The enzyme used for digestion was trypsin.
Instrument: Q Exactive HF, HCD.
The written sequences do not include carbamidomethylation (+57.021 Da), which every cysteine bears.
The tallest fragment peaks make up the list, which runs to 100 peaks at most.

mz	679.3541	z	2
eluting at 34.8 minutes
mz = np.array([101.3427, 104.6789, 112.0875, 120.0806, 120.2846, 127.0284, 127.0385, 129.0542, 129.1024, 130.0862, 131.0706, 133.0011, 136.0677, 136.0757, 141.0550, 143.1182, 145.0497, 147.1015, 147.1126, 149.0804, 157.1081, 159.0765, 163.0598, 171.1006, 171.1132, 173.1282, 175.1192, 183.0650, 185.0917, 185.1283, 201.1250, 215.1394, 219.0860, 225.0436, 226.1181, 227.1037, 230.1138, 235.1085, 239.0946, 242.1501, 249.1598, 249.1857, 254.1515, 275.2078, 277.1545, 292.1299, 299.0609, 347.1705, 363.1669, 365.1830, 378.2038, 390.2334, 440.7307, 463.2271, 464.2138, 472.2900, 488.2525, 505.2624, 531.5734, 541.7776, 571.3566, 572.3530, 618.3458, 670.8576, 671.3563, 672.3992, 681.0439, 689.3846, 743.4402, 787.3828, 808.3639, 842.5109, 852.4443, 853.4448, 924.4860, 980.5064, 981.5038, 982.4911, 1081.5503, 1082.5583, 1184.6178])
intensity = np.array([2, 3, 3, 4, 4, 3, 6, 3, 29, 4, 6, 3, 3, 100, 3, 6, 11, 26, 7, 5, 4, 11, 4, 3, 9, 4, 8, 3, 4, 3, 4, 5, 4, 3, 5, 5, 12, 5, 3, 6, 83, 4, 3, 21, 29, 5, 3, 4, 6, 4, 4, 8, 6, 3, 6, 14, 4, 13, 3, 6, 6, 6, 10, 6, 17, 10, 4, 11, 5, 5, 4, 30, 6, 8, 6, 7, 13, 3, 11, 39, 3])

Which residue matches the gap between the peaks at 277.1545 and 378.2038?
The gap comes to 101.0493. The residue that fits is threonine (T), residue mass 101.0477.

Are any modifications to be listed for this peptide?
No, none to report.

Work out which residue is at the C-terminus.
Lysine, written K.

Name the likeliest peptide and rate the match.
YLTGAYAIDDKK (99%)

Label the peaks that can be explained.
y1 at 147.1126, y2 at 275.2078, y3 at 390.2334, y4 at 505.2624, y5 at 618.3458, y6 at 689.3846, y7 at 852.4443, y9 at 980.5064, y10 at 1081.5503, b2 at 277.1545, b3 at 378.2038, b8 at 853.4448, y1-H2O at 129.1024, y1-NH3 at 130.0862, b5-H2O at 488.2525, a2 at 249.1598, TG internal at 159.0765, AI internal at 185.1283, LT internal at 215.1394, TGA internal at 230.1138, AY internal at 235.1085, GAY internal at 292.1299, GAYA internal at 363.1669, Y immonium at 136.0757

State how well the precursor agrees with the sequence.
m/z calculated: 679.3535. Resulting error: +0.8 ppm.

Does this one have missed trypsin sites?
Count: 1. Location: after K11.

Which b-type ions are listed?
b2, b3 and b8.